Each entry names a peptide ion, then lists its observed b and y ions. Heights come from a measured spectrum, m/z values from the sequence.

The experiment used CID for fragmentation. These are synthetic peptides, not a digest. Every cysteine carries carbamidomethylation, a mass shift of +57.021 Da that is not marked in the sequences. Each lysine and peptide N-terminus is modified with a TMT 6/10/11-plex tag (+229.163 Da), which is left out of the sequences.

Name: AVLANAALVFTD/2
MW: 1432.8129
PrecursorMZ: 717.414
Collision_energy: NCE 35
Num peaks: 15
235.092 50 y2
301.207 50 b1
382.161 450 y3
400.276 25 b2
481.229 75 y4
513.360 75 b3
584.397 275 b4
594.313 250 y5
665.350 150 y6
698.440 225 b5
769.477 75 b6
840.514 175 b7
953.598 375 b8
1052.667 999 b9
1199.735 75 b10

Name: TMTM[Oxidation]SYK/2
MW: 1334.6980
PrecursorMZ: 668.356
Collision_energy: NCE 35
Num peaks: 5
331.218 500 b1
376.276 999 y1
462.258 500 b2
563.306 500 b3
626.371 999 y3

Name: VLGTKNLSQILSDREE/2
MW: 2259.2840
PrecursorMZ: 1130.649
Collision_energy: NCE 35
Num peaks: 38
329.239 135 b1
433.204 999 y3
442.323 271 b2
499.344 119 b3
548.231 68 y4
600.392 68 b4
635.263 356 y5
636.408 254 b8^2
700.437 440 b9^2
748.347 406 y6
756.979 135 b10^2
813.521 356 b11^2
830.957 85 y12^2
857.037 135 b12^2
861.431 237 y7
881.481 119 y13^2
909.992 68 y14^2
914.551 525 b13^2
957.650 356 b5
966.534 863 y15^2
989.490 169 y8
992.601 643 b14^2
1057.123 186 b15^2
1071.693 372 b6
1076.522 390 y9
1184.777 305 b7
1189.606 186 y10
1271.809 152 b8
1303.649 203 y11
1399.867 220 b9
1512.951 169 b10
1626.035 152 b11
1660.907 34 y12
1713.068 51 b12
1761.954 17 y13
1818.976 119 y14
1828.094 339 b13
1932.060 102 y15

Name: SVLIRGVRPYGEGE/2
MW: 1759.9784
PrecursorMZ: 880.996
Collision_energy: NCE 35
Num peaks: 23
317.202 61 b1
416.271 123 b2
477.819 31 b7^2
529.355 200 b3
554.209 15 y5
555.869 92 b8^2
642.439 292 b4
651.262 230 y6
673.365 46 y12^2
685.927 61 b10^2
714.438 246 b11^2
722.899 92 y13^2
778.959 999 b12^2
798.540 277 b5
807.363 968 y7
855.561 61 b6
906.432 46 y8
954.630 61 b7
963.453 277 y9
1110.731 138 b8
1119.554 77 y10
1232.638 15 y11
1427.868 15 b11

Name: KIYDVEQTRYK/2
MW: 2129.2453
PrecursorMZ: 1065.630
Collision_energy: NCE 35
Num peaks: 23
376.276 30 y1
539.339 20 y2
576.832 40 y7^2
587.428 200 b1
634.346 10 y8^2
695.440 20 y3
700.512 80 b2
772.420 40 y10^2
796.488 110 y4
863.576 90 b3
877.996 70 b10^2
924.546 180 y5
978.602 999 b4
1053.589 30 y6
1077.671 30 b5
1152.657 609 y7
1206.714 90 b6
1267.684 70 y8
1334.772 30 b7
1430.748 120 y9
1543.832 150 y10
1591.921 20 b9
1754.984 20 b10

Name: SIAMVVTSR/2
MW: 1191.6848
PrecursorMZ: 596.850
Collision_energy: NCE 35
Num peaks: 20
175.119 328 y1
262.151 30 y2
281.171 30 y5^2
317.202 388 b1
346.692 253 y6^2
363.199 104 y3
382.210 15 y7^2
430.286 224 b2
438.752 30 y8^2
462.267 239 y4
501.323 373 b3
561.336 283 y5
632.364 552 b4
692.376 298 y6
731.432 999 b5
763.413 656 y7
830.501 820 b6
876.497 447 y8
931.548 253 b7
1018.580 507 b8

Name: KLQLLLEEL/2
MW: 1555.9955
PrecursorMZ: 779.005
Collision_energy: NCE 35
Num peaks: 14
471.331 190 b4^2
527.873 500 b5^2
584.415 529 b6^2
587.428 40 b1
616.355 10 y5
648.936 999 b7^2
700.512 40 b2
713.458 799 b8^2
729.439 20 y6
828.571 40 b3
941.655 60 b4
1054.739 100 b5
1167.823 60 b6
1296.865 20 b7

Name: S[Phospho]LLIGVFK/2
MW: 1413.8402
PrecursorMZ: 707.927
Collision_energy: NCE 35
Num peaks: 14
376.276 200 y1
397.169 100 b1
510.253 40 b2
523.344 350 y2
622.413 380 y3
623.337 470 b3
679.434 999 y4
736.421 410 b4
792.518 440 y5
793.442 220 b5
892.511 130 b6
905.602 220 y6
1018.686 240 y7
1039.579 90 b7

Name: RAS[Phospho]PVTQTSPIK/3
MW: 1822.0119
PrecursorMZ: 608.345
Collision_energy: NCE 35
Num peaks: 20
293.710 40 y3^2
312.657 10 b3^2
376.276 90 y1
386.271 20 b1
410.718 90 b5^2
489.360 40 y2
502.303 30 y7^2
525.271 40 b7^2
575.795 999 b8^2
586.413 440 y3
600.363 110 y9^2
619.311 20 b9^2
624.307 20 b3
667.837 10 b10^2
673.445 130 y4
724.379 30 b11^2
774.492 90 y5
820.428 30 b5
902.551 50 y6
1003.599 50 y7

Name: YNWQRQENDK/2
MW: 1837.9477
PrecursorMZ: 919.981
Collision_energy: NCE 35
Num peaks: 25
376.276 669 y1
393.234 30 b1
489.261 10 b5^2
491.303 20 y2
507.276 90 b2
509.778 20 y6^2
605.346 120 y3
617.812 40 b7^2
666.847 20 y8^2
674.833 30 b8^2
693.356 40 b3
723.868 120 y9^2
732.347 999 b9^2
734.388 40 y4
821.414 60 b4
862.447 50 y5
977.515 70 b5
1018.548 40 y6
1105.574 20 b6
1146.606 30 y7
1234.617 190 b7
1332.686 20 y8
1348.660 70 b8
1446.729 150 y9
1463.687 909 b9